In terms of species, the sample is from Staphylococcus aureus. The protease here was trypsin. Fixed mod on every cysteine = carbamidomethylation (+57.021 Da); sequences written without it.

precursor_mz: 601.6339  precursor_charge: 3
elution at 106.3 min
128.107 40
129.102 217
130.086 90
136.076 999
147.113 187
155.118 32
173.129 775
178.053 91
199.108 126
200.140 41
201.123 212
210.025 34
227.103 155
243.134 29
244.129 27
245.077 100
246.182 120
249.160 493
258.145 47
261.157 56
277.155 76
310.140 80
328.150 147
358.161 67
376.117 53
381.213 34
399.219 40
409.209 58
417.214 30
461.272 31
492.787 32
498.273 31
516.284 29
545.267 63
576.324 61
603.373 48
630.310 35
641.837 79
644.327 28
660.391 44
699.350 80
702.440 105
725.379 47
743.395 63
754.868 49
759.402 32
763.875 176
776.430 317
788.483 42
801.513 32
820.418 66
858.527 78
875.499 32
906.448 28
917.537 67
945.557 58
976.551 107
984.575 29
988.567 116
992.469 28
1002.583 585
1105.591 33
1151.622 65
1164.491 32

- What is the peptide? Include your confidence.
  YLEDMYAEKDVTVVK
Probability correct: 0.99

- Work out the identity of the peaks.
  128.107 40 [none]
129.102 217 [y1-H2O]
130.086 90 [y1-NH3]
136.076 999 [Imm-Y]
147.113 187 [y1]
155.118 32 [none]
173.129 775 [y3^2]
178.053 91 [none]
199.108 126 [none]
200.140 41 [none]
201.123 212 [int VT]
210.025 34 [none]
227.103 155 [none]
243.134 29 [int LE]
244.129 27 [int KD]
245.077 100 [int ED]
246.182 120 [y2]
249.160 493 [a2]
258.145 47 [int EK]
261.157 56 [none]
277.155 76 [b2]
310.140 80 [none]
328.150 147 [none]
358.161 67 [int LED]
376.117 53 [int EDM]
381.213 34 [none]
399.219 40 [none]
409.209 58 [none]
417.214 30 [none]
461.272 31 [none]
492.787 32 [none]
498.273 31 [none]
516.284 29 [none]
545.267 63 [none]
576.324 61 [y10^2]
603.373 48 [none]
630.310 35 [none]
641.837 79 [y11^2]
644.327 28 [none]
660.391 44 [y6]
699.350 80 [y12^2]
702.440 105 [none]
725.379 47 [none]
743.395 63 [none]
754.868 49 [y13-H2O^2]
759.402 32 [none]
763.875 176 [y13^2]
776.430 317 [none]
788.483 42 [y7]
801.513 32 [none]
820.418 66 [y14^2]
858.527 78 [none]
875.499 32 [none]
906.448 28 [none]
917.537 67 [y8]
945.557 58 [none]
976.551 107 [none]
984.575 29 [none]
988.567 116 [y9]
992.469 28 [none]
1002.583 585 [none]
1105.591 33 [none]
1151.622 65 [y10]
1164.491 32 [none]

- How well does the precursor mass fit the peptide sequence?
  The expected m/z is 601.6342, making the error -0.5 ppm.